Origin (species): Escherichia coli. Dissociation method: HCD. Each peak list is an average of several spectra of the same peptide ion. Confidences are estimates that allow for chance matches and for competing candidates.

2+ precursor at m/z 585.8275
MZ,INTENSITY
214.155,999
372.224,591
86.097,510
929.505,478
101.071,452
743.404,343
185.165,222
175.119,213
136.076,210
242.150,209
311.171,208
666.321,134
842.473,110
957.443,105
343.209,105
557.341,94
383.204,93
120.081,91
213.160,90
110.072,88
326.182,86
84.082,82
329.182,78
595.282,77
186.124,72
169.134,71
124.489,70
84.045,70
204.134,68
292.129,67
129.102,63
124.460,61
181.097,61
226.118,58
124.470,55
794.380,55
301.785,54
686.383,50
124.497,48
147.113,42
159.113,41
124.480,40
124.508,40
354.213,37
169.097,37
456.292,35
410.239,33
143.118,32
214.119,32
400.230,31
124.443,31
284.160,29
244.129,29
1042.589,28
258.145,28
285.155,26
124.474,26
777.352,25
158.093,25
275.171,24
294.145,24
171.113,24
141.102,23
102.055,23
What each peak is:
y1 +R: 175.119
y3 +PA: 343.209
y4 +L: 456.292
y5 +T: 557.341
y6 +E: 686.383
y7 +G: 743.404
y8 +V: 842.473
y9 +S: 929.505
y10 +L: 1042.589
b2 +[Carbamidomethyl]-AL: 242.150
b3 +S: 329.182
y1-NH3: 158.093
y3-NH3: 326.182
b3-H2O: 311.171
b4-H2O: 410.239
a1: 101.071
a2: 214.155
internal-PA-CO: 141.102
internal-PA: 169.097
internal-SVG-H2O: 226.118
internal-SVG: 244.129
E-H2O immonium: 84.045
L/I immonium: 86.097
E immonium: 102.055
Putative peptide: [Carbamidomethyl]-ALSVGETLPAR
Posterior probability: 99%
Matched intensity: 58%
Backbone bonds with an ion: 9 of 10
Species: Escherichia coli